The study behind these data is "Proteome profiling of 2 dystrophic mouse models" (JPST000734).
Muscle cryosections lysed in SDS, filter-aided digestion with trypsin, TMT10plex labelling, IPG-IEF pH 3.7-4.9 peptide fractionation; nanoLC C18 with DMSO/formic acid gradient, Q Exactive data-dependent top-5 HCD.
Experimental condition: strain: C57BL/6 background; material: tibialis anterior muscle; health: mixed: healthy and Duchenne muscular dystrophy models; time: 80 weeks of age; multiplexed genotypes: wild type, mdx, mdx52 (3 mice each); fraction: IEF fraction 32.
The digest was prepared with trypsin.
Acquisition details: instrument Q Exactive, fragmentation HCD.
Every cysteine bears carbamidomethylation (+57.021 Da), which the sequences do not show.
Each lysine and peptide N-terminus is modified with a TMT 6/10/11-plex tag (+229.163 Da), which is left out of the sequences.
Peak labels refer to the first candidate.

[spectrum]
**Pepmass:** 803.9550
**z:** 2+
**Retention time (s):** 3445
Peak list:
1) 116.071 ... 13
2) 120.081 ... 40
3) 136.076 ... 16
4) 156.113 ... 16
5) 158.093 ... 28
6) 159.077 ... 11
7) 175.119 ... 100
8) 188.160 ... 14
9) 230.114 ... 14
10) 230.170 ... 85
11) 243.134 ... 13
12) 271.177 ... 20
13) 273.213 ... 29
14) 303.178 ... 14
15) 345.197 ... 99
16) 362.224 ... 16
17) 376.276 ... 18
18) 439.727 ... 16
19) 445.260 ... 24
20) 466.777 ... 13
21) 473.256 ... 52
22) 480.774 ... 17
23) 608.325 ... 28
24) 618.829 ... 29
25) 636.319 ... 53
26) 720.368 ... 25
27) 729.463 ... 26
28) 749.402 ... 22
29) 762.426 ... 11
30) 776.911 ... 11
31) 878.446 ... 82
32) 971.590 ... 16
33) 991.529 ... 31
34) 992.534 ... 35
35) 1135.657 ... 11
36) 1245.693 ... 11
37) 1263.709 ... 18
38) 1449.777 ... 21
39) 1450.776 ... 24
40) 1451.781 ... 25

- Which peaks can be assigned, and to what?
  175.119 = y(1); 729.463 = y(7); 971.590 = y(9); 345.197 = b(1); 473.256 = b(2); 636.319 = b(3); 749.402 = b(4); 878.446 = b(5); 991.529 = b(6); 158.093 = y(1)-NH3; 271.177 = y(2)-NH3; 1245.693 = y(11)-NH3; 445.260 = a(2); 608.325 = a(3); 159.077 = SA internal; 230.114 = SAA internal; 243.134 = LE internal; 136.076 = immonium Y; 230.170 = cleaved tag; 992.534 = b(6) iso1

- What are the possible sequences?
  DQYLELVSAALR, probability 99%